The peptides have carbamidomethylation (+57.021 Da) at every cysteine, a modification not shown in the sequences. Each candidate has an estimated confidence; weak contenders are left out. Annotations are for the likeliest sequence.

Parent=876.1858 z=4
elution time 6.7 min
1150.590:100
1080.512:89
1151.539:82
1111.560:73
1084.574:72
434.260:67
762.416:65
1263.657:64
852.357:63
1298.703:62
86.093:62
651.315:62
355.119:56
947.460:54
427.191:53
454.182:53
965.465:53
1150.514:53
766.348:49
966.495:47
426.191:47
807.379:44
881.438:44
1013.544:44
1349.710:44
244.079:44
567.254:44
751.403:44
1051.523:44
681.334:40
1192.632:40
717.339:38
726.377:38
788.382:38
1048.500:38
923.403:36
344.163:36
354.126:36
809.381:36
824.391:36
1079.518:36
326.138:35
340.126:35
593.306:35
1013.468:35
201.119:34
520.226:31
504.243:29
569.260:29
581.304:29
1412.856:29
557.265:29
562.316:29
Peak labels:
y4 434.260
y5 +Q 562.316
y7 +SL 762.416
y9 +NH 1013.544
y10 +A 1084.574
y12 +TI 1298.703
b6 651.315
b8 +NS 852.357
b9 +I 965.465
b10 +N 1079.518
b11 +A 1150.514
b12 +L 1263.657
y20-17^2 1111.560
b9-18 947.460
b11-17^2 567.254
b14-18^2 751.403
b15-17^2 809.381
a8 824.391
a10 1051.523
Possible peptides:
1. GVEN(deam)IHNSINALQQDVQDNLTIANHSLQVSTK (50%)
2. GVENIHN(deam)SINALQQDVQDNLTIANHSLQVSTK (30%)
Positional isomers that this scan does not fully resolve.
Precursor neutral mass: 3500.714 Da

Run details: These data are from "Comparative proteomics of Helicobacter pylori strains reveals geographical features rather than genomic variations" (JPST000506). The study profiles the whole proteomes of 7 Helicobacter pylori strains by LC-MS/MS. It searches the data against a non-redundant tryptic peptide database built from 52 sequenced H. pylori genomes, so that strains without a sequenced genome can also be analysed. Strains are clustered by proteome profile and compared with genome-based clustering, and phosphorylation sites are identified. Sample details: organism: Helicobacter pylori. The proteins were cleaved with trypsin.